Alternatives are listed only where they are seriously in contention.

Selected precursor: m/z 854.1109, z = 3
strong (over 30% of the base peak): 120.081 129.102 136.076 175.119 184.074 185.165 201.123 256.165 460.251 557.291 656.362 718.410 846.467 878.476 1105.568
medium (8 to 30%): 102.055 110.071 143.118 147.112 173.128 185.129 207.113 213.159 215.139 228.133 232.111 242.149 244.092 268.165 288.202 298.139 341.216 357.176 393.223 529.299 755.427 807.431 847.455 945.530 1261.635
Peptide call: VTDGALVVVDTVEGVC[Carbamidomethyl]VQTETVLR at M+1
Confidence: good, 85%
Molecular formula: C109H187N29O39S
Explained intensity: 43%
Bond coverage: 10 of 23
Species: Neurospora crassa
Precursor neutral mass: 2559.311 Da (M+1 peak)
Order taken from the database: V1-T2, D3-L6, V9-V15, T19-V22
Fragment assignments: 175.119 -> y1, 288.202 -> y2, 718.410 -> y6, 846.467 -> y7, 945.530 -> y8, 1105.568 -> y9, 201.123 -> b2, 557.291 -> b6, 656.362 -> b7, 755.427 -> b8, 298.139 -> b3-H2O, 173.128 -> a2, 529.299 -> a6, 242.149 -> int. GAL, 244.092 -> int. DGA, 341.216 -> int. GALV, 357.176 -> int. DGAL, 102.055 -> imm(E)

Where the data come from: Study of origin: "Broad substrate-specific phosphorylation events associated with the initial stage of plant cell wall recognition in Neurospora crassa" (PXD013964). Sample from Neurospora crassa. Conditions of this sample: strain: FGSC 2489; genotype: wild type; medium: Vogel's salts, pre-grown on 2% sucrose; treatment: glucomannodextrins; dose: 2 mM; time: 2 minute. Protease: trypsin. The instrument used was Q Exactive.